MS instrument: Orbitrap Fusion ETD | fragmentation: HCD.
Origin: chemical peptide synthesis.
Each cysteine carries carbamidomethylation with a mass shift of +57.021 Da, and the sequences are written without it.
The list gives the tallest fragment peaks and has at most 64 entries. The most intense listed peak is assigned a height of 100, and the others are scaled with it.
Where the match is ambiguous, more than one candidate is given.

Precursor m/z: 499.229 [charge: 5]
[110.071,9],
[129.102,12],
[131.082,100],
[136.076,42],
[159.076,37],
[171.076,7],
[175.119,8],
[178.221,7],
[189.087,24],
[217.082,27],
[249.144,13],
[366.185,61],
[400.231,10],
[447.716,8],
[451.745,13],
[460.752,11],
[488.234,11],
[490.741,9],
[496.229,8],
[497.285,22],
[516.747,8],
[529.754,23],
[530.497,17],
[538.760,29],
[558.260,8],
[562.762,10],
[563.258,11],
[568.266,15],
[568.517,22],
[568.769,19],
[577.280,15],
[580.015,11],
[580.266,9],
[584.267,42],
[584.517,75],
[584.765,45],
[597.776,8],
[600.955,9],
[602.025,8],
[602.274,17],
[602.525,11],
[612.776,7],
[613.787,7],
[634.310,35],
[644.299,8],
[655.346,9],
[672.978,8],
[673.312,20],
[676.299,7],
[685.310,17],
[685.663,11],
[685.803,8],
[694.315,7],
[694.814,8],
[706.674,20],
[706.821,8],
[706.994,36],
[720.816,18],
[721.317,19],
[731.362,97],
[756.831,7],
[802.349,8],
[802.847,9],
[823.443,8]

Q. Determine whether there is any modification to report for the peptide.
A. Yes. What should be reported: oxidation on M12.

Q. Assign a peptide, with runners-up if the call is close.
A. SASETSEKRPFM[Oxidation]CAYPGCNKR
Match confidence: 99%

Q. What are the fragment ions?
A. 131.082 a2+ | 136.076 Y immonium | 159.076 b2+ | 171.076 int. TS-H2O | 175.119 y1+ | 189.087 int. TS | 217.082 int. SE | 366.185 y6++ | 400.231 y3-NH3+ | 447.716 y7++ | 558.260 y13+++ | 577.280 y4+ | 600.955 y14+++ | 634.310 y5+ | 672.978 y16+++ | 731.362 y6+

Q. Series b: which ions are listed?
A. b2.